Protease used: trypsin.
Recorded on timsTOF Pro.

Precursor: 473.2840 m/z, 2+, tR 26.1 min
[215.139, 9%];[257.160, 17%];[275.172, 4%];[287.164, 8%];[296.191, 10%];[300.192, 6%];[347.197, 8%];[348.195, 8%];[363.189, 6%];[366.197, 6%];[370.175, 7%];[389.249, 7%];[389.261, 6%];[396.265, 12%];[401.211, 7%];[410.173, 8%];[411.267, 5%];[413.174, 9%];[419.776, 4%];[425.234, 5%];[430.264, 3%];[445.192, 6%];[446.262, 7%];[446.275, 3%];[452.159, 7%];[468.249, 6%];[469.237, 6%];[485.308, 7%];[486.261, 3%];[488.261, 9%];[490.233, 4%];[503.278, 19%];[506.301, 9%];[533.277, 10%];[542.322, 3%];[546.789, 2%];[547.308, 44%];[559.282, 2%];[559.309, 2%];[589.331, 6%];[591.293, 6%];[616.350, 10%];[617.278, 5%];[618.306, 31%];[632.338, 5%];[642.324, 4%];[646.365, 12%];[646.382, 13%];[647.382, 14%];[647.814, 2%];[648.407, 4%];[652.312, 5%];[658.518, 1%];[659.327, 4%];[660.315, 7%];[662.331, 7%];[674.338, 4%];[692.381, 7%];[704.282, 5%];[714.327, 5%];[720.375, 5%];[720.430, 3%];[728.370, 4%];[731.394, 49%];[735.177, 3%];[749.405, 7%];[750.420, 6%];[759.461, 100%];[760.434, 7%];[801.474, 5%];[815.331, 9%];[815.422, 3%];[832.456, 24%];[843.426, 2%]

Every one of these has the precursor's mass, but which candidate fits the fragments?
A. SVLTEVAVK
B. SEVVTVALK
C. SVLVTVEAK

Best fit: C

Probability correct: 99%
Fragment annotation: y7+ at 759.461, y5+ at 547.308, y6+ at 646.382, y3+ at 347.197, y4+ at 446.262, b3+ at 300.192